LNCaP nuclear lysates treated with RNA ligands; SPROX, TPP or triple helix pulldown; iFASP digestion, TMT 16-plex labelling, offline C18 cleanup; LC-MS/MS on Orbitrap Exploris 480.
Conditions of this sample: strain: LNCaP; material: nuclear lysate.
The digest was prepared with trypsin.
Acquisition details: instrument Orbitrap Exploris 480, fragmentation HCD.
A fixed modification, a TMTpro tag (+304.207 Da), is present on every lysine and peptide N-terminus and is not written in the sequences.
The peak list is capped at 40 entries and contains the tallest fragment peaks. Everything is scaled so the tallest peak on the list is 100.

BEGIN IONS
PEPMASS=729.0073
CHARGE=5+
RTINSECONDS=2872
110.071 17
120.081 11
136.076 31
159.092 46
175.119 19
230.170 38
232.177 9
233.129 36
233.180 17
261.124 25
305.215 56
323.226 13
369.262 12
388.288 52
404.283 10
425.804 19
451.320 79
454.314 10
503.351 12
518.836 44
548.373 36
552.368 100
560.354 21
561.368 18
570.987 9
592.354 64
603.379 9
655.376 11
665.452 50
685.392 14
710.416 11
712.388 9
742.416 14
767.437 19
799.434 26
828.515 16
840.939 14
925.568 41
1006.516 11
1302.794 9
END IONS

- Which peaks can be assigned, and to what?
  451.320 is y1 +K | 552.368 is y2 +T | 665.452 is y3 +I | 828.515 is y4 +Y | 925.568 is y5 +P | 369.262 is b1++ +K | 425.804 is b2++ +L | 454.314 is b3++ +G | 518.836 is b4++ +E | 592.354 is b5++ +M[Oxidation] | 685.392 is b6++ +W | 742.416 is b7++ +N | 799.434 is b8++ +N | 233.129 is internal-PY-CO | 261.124 is internal-PY | 561.368 is internal-KQ | 136.076 is Y immonium | 159.092 is W immonium | 305.215 is whole tag

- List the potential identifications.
    KLGEM[Oxidation]WNNLNDSEKQPYITK (confidence 99%)